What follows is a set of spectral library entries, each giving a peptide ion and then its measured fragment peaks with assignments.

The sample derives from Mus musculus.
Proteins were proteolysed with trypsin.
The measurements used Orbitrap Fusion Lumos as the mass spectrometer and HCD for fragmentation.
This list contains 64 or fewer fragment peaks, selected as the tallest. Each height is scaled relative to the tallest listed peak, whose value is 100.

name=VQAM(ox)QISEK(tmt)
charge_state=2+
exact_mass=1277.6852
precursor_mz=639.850
136.076  11
138.055  10
152.057  4
164.156  3
165.069  4
178.200  32
178.206  16
199.071  3
200.103  3 <internal QA>
211.108  7 <b2-NH3>
214.155  3
219.079  8 <internal AM(ox)>
228.134  22 <b2>
230.170  25 <whole tag>
233.454  3
236.107  3
236.955  3
243.109  4
244.157  3
250.118  5
253.560  3
255.276  3
264.134  3
276.101  5 <internal M(ox)Q>
278.113  3
282.127  3
282.231  3
283.140  7
292.689  3
299.171  14 <b3>
330.111  8
335.502  3
347.138  20 <internal QAM(ox)>
376.275  45 <y1>
388.345  3
423.616  3
446.206  4 <b4>
458.171  3
477.323  5
495.170  3
505.318  18 <y2>
516.307  4
539.229  3
545.277  4
549.309  4
562.340  11
574.339  5 <y3-H2O>
592.350  100 <y3>
630.835  30
631.361  4
649.372  13
705.434  38 <y4>
733.383  5
775.985  4
815.481  6 <y5-H2O>
816.467  14 <y5-NH3>
833.493  25 <y5>
916.530  15 <y6-CH4SO>
970.355  4
970.542  4
972.801  3
987.567  31 <y7-CH4SO>
1051.565  4 <y7>
1107.594  3
Conf.: firm, 99%

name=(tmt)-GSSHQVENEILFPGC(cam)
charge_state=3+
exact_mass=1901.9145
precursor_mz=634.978
120.081  9 <Imm-F>
133.043  4 <Imm-C(cam)>
136.076  2
155.081  7 <internal PG>
162.022  4
178.202  5
179.048  26 <y1>
226.082  3 <internal EN-H2O>
230.170  2 <whole tag>
236.070  31 <y2>
243.134  2 <internal EI>
244.093  5 <internal EN>
249.160  3
285.664  4
299.661  6 <b4 2+>
308.174  12
333.123  47 <y3>
343.161  2 <internal VEN>
349.693  8
355.125  2 <internal ENE-H2O>
357.177  2 <internal QVE>
363.690  57 <b5 2+>
373.135  3 <internal ENE>
376.276  3
390.714  3
399.227  9
413.225  25 <b6 2+>
461.256  7 <b3>
463.308  2
463.749  4
469.233  3 <b7-NH3 2+>
472.204  3 <internal VENE>
477.746  33 <b7 2+>
480.191  4 <y4>
512.257  3
520.770  6
525.762  3 <b8-H2O 2+>
526.254  7 <b8-NH3 2+>
534.767  44 <b8 2+>
570.320  7 <a4>
576.286  2
576.778  4
577.293  3
585.291  18
590.283  7 <b9-H2O 2+>
590.776  11 <b9-NH3 2+>
598.315  32 <b4>
599.289  100 <b9 2+>
610.376  4
615.341  3
632.828  2
633.320  5
641.833  4
647.318  2 <b10-NH3 2+>
655.831  7 <b10 2+>
672.404  4
698.378  4 <a5>
726.373  24 <b5>
797.446  2 <a6>
820.513  5
825.441  14 <b6>
954.483  9 <b7>
1068.526  3 <b8>
1197.568  5 <b9>
Conf.: firm, 99%

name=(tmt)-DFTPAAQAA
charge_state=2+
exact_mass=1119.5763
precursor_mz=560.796
141.102  3 <internal PA-CO>
154.097  1
155.081  3
161.092  8 <y2>
169.097  6 <internal PA>
172.108  2 <internal AQ-CO>
178.200  4
178.206  2
182.092  2
183.076  3
200.103  11 <internal AQ>
230.170  6 <whole tag>
240.134  4 <internal PAA>
254.113  2
257.161  2
271.140  7 <y3-H2O>
272.124  2 <y3-NH3>
283.163  1
288.155  5
297.160  2
301.207  2
322.684  2
331.689  5
336.682  11
345.197  11 <b1>
345.687  9
368.193  3 <internal PAAQ>
376.276  6
381.205  3
414.291  4
425.256  2
459.313  2
464.271  6 <a2>
472.297  2
492.266  22 <b2>
507.316  2
543.334  9
549.287  10
549.323  2
565.318  11 <a3>
575.302  29 <b3-H2O>
588.355  2
593.313  100 <b3>
614.371  2
628.365  4
646.340  6
671.392  3
672.355  5 <b4-H2O>
689.381  2
690.366  4 <b4>
717.379  2
717.394  2
718.400  2
729.397  5
733.408  22 <a5>
743.393  1 <b5-H2O>
761.402  100 <b5>
799.451  2
800.453  2
804.444  11 <a6>
832.439  38 <b6>
849.466  4
932.503  2 <a7>
960.497  4 <b7>
Conf.: firm, 99%